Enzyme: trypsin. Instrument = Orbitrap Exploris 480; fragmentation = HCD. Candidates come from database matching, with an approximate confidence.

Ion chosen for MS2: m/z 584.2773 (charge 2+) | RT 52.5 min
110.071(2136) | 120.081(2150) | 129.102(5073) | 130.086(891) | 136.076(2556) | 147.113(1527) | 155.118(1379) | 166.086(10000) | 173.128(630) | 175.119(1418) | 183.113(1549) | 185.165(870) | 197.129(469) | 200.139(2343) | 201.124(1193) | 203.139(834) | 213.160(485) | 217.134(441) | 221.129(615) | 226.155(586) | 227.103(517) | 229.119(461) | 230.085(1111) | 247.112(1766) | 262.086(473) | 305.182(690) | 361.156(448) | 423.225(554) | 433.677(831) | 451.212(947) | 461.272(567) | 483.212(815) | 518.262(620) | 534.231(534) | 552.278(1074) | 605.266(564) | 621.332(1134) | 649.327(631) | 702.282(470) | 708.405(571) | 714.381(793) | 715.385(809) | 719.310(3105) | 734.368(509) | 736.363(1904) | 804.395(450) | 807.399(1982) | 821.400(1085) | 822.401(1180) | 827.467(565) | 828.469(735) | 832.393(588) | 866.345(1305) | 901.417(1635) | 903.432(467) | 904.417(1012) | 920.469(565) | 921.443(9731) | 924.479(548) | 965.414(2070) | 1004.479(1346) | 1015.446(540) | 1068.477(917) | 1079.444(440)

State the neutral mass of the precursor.
1166.540 Da, which is the difference m/z − 1.00728 multiplied by 2.

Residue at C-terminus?
A = alanine.

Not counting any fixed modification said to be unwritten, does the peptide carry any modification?
Affirmative: oxidation on M2.

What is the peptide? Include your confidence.
VM(ox)NADRFDLA, very high, 99%

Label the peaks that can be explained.
ion	m/z
y8	921.443
imm(F)	120.081
b8	965.414
y7	807.399
y6	736.363
b2	247.112
b8-CH4SO	901.417
b2-CH4SO	183.113
y9-CH4SO	1004.479
y5	621.332
p-CH4SO++	552.278
y8-NH3	904.417
y9	1068.477
y2	203.139
b8++	483.212
internal-DRFD	534.231
y8-H2O	903.432
b3	361.156